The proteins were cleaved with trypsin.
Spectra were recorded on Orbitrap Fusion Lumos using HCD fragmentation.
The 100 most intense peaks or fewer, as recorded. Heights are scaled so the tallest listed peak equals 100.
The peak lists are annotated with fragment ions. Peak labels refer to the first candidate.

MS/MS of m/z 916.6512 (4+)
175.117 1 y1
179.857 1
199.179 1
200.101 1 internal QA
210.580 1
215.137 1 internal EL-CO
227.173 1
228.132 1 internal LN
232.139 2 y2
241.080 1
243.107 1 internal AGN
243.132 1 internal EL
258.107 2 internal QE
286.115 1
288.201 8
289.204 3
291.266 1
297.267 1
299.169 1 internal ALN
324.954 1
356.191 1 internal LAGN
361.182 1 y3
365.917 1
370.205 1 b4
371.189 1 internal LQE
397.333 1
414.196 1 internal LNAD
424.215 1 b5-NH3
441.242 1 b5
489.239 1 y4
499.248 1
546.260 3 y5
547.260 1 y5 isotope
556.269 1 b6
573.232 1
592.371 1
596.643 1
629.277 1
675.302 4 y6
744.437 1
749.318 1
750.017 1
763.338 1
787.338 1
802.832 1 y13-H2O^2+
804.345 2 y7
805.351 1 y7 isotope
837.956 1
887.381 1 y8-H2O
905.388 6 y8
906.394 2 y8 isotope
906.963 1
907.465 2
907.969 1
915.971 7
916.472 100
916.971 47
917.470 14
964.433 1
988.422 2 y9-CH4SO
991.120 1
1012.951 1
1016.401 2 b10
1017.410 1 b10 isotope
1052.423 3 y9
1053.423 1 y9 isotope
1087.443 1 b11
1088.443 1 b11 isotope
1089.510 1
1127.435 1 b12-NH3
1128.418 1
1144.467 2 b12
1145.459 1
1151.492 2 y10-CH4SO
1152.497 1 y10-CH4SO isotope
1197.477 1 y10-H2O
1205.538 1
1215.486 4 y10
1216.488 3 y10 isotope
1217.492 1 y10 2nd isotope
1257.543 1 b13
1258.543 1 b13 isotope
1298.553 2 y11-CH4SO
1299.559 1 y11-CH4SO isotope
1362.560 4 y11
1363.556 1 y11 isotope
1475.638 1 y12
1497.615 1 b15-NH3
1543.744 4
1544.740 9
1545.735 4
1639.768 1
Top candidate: AALNADC[Carbamidomethyl]DGQAGLQELAGNATM[Oxidation]LFYM[Oxidation]TEEGQEGR
Confidence in the match: confident
Close rivals: none
Modified residues: carbamidomethylation on C7, oxidation on M22 and oxidation on M26
Elemental formula: C150H235N43O58S3
Calculated mass: 3662.5923 Da
Cleavages seen: 19 of 33
Measured neutral mass: 3662.576 Da
Stretches of unproven order: A1-N4, C7-Q10, Q14-M22